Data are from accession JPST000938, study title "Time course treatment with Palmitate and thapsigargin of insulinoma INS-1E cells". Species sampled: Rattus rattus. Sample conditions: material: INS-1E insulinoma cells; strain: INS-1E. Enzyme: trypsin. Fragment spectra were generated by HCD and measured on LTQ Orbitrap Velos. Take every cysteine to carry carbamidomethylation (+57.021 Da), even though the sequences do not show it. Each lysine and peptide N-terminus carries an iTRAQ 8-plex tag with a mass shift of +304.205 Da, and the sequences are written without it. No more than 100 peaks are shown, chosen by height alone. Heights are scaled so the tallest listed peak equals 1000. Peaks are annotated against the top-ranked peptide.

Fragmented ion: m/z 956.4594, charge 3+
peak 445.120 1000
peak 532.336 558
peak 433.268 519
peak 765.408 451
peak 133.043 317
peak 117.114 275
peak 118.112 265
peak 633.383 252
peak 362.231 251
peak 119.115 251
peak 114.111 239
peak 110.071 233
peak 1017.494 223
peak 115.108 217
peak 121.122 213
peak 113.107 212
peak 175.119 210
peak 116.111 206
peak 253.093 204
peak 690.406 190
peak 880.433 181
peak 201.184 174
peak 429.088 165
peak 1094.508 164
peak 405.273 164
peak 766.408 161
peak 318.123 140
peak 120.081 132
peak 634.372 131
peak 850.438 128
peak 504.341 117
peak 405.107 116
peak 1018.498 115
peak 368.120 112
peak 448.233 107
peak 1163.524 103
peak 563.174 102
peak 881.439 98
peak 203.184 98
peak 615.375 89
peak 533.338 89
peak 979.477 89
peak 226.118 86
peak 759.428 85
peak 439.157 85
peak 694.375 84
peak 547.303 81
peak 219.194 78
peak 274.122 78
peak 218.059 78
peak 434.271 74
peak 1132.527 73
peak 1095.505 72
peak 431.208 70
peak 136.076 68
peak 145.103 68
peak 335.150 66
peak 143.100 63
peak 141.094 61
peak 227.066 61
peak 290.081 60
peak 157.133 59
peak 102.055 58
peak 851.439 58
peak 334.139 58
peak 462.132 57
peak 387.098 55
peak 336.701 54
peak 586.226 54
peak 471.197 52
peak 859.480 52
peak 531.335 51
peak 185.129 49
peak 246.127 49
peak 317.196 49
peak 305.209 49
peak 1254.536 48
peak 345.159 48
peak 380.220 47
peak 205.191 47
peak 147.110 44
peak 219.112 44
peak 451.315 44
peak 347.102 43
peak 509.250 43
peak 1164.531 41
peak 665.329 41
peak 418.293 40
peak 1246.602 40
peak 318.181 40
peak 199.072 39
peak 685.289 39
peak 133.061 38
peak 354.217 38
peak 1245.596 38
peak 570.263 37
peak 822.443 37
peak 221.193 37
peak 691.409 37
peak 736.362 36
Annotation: y1 (175.119); y2 (335.150); y3 (448.233); y4 (547.303); y5 (694.375); y6 (765.408); y7 (880.433); y8 (1017.494); y8++ (509.250); y9 (1132.527); y10 (1245.596); b1 (362.231); b2 (433.268); b3 (532.336); b4 (633.383); b5 (690.406); b6 (850.438); b7 (979.477); b8 (1094.508); b9 (1254.536); y2-NH3 (318.123); y3-NH3 (431.208); b4-H2O (615.375); a2 (405.273); a3 (504.341); a6 (822.443); internal LA-CO (157.133); internal LA (185.129); internal GC (218.059); internal AF (219.112); internal CL-CO (246.127); internal DH (253.093); internal CL (274.122); internal CE (290.081); internal AFV (318.181); internal DAF (334.139); internal CLA (345.159); internal GCE (347.102); internal DHD (368.120); internal CED-H2O (387.098); internal CED (405.107); internal DHDA (439.157); internal GCED (462.132); internal HDAF (471.197); Imm-E (102.055); Imm-H (110.071); Imm-C(cam) (133.043); tag ion (305.209); reporter ion (113.107); reporter ion (114.111); reporter ion (115.108); reporter ion (116.111); reporter ion (117.114); reporter ion (118.112); reporter ion (119.115); reporter ion (121.122); b2 M+1 (434.271); b3 M+1 (533.338); b5 M+1 (691.409); y6 M+1 (766.408); b6 M+1 (851.439); y7 M+1 (881.439); y8 M+1 (1018.498); b8 M+1 (1095.505); y10 M+1 (1246.602)
Likeliest peptide: GAVTGCEDCLAALLDHDAFVLCR (prob. 0.99)
Molecular formula: C114[13C]7H195N34[15N]O39S3
Monoisotopic mass: 2866.3719 Da
Precursor mass error: -5.4 ppm
Intensity explained: 73%
Bond coverage: 19 of 22
Precursor neutral mass: 2866.356 Da
Residues the ladder does not order: L10-L13